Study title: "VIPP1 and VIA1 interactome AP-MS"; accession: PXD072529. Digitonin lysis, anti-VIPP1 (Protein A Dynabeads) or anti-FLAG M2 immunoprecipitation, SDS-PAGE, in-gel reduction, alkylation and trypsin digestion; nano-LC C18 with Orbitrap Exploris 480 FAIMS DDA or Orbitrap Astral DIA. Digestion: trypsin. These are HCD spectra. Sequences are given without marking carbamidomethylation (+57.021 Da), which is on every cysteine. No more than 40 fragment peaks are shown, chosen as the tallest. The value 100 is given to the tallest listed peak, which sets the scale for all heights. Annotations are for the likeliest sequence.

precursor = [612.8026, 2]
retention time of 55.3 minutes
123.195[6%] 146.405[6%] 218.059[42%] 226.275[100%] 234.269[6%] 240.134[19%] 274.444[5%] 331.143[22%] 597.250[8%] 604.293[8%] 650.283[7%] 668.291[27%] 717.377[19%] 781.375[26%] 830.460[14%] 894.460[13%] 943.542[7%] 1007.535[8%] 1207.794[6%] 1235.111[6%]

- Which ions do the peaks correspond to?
  - y5, 597.250
- y6 +A, 668.291
- y7 +L, 781.375
- y8 +L, 894.460
- y9 +L, 1007.535
- b2 +GC, 218.059
- b3 +L, 331.143
- y6-H2O, 650.283
- y7-CH4SO, 717.377
- y8-CH4SO, 830.460
- y9-CH4SO, 943.542
- p-NH3 2+, 604.293

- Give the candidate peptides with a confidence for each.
  GCLLLAEM(+15.99)SSK (99%)

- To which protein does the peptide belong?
  Uridine 5'-monophosphate synthase (CHLRE_01g048950v5, A0A2K3E7W9, Chlamydomonas reinhardtii), residues 395 to 405.

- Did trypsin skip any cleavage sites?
  There are none.

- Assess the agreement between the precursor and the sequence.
  Against the calculated m/z of 612.8018, the error is +1.3 ppm.